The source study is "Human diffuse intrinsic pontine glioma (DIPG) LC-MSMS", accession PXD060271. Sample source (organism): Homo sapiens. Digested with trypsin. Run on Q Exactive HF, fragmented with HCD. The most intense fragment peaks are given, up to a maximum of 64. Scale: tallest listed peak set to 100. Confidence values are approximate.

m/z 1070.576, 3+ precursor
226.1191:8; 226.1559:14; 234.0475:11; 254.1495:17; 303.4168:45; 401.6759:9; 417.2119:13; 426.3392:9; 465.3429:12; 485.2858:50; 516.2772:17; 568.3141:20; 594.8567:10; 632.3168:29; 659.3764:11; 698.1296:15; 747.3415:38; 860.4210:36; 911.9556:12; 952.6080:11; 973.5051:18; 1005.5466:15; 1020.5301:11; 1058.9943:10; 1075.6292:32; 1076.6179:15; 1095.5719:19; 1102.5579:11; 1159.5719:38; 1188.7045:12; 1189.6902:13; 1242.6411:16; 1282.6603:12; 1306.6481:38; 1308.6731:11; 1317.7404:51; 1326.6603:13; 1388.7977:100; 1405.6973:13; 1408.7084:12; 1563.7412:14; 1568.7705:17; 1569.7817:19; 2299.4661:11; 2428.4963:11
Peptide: GAALATLIHQVLEAPGVYVFGELLDM[+15.9949]PNVR
P(correct): 90%
Modified residues: oxidation on M26 | Backbone bonds with an ion: 14 of 29 | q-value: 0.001 | Protein match: COP9 signalosome complex subunit 7a (COPS7A, Q9UBW8) | Residues: 24-53 | Species: Homo sapiens | Neutral mass: 3208.706 Da
Explained peaks:
APG internal: 226.1191
PGV internal: 254.1495
PGVY internal: 417.2119
y4: 485.2858
PGVYV internal: 516.2772
y5-CH4SO: 568.3141
b12++: 594.8567
y5: 632.3168
b13++: 659.3764
y6: 747.3415
y7: 860.4210
y8: 973.5051
b11: 1075.6292
y10-CH4SO: 1095.5719
y9: 1102.5579
y10: 1159.5719
b12: 1188.7045
y11-CH4SO: 1242.6411
y11: 1306.6481
b13: 1317.7404
b14: 1388.7977
y12: 1405.6973
y13: 1568.7705
y13 iso1: 1569.7817